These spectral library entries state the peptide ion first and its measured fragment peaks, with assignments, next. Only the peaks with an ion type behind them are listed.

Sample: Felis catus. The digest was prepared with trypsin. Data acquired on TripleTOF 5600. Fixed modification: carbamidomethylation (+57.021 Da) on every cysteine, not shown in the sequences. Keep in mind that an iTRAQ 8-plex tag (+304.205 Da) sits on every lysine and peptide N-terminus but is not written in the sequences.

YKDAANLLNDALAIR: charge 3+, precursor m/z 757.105
	mz=175.119 int=75 ann=y1
	mz=185.126 int=37 ann=int. AL
	mz=468.267 int=34 ann=b1
	mz=543.365 int=100 ann=y5
	mz=658.390 int=26 ann=y6
	mz=772.437 int=50 ann=y7
	mz=885.502 int=50 ann=y8
	mz=983.044 int=29 ann=b13-NH3++
	mz=998.603 int=32 ann=y9
	mz=1015.602 int=47 ann=b3
	mz=1183.688 int=43 ann=y11
	mz=1254.703 int=50 ann=y12
	mz=1271.737 int=51 ann=b6
	mz=1369.728 int=58 ann=y13
	mz=1384.789 int=39 ann=b7
Posterior probability: 0.99

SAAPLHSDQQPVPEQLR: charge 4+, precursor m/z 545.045
	mz=110.071 int=20 ann=imm H
	mz=158.091 int=10 ann=y1-NH3
	mz=175.118 int=13 ann=y1
	mz=340.125 int=6 ann=int. HSD
	mz=392.239 int=8 ann=b1
	mz=399.240 int=6 ann=y3-NH3
	mz=416.258 int=7 ann=y3
	mz=435.293 int=6 ann=a2
	mz=445.265 int=7 ann=b2-H2O
	mz=463.281 int=28 ann=b2
	mz=506.332 int=6 ann=a3
	mz=534.317 int=31 ann=b3
	mz=542.285 int=11 ann=b8++
	mz=625.337 int=6 ann=y5-NH3
	mz=631.374 int=6 ann=b4
	mz=642.368 int=100 ann=y5
	mz=744.449 int=10 ann=b5
	mz=881.502 int=7 ann=b6
	mz=968.553 int=6 ann=b7
	mz=1065.562 int=6 ann=b8-H2O
	mz=1211.632 int=16 ann=b9
Posterior probability: 0.99

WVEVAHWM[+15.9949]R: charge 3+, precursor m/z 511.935
	mz=110.073 int=72 ann=imm H
	mz=159.092 int=46 ann=imm W
	mz=175.122 int=30 ann=y1
	mz=258.158 int=18 ann=y2-CH4SO
	mz=305.212 int=34 ann=intact tag
	mz=308.173 int=16 ann=int. VAH
	mz=444.235 int=45 ann=y3-CH4SO
	mz=463.294 int=36 ann=a1
	mz=491.294 int=100 ann=b1
	mz=508.229 int=18 ann=y3
	mz=581.294 int=15 ann=y4-CH4SO
	mz=590.358 int=58 ann=b2
	mz=716.333 int=18 ann=y5
	mz=719.395 int=56 ann=b3
	mz=751.395 int=30 ann=y6-CH4SO
	mz=880.440 int=21 ann=y7-CH4SO
Posterior probability: 0.99

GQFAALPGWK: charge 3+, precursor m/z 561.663
	mz=127.086 int=6 ann=int. PG-CO
	mz=155.080 int=13 ann=int. PG
	mz=159.092 int=33 ann=imm W
	mz=305.210 int=11 ann=intact tag
	mz=362.233 int=26 ann=b1
	mz=451.315 int=52 ann=y1
	mz=462.291 int=27 ann=a2
	mz=490.289 int=100 ann=b2
	mz=609.368 int=30 ann=a3
	mz=637.359 int=91 ann=b3
	mz=637.392 int=22 ann=y2
	mz=680.398 int=17 ann=a4
	mz=694.415 int=29 ann=y3
	mz=708.397 int=5 ann=b4
	mz=779.433 int=71 ann=b5
	mz=791.472 int=50 ann=y4
	mz=892.510 int=7 ann=b6
Posterior probability: 0.99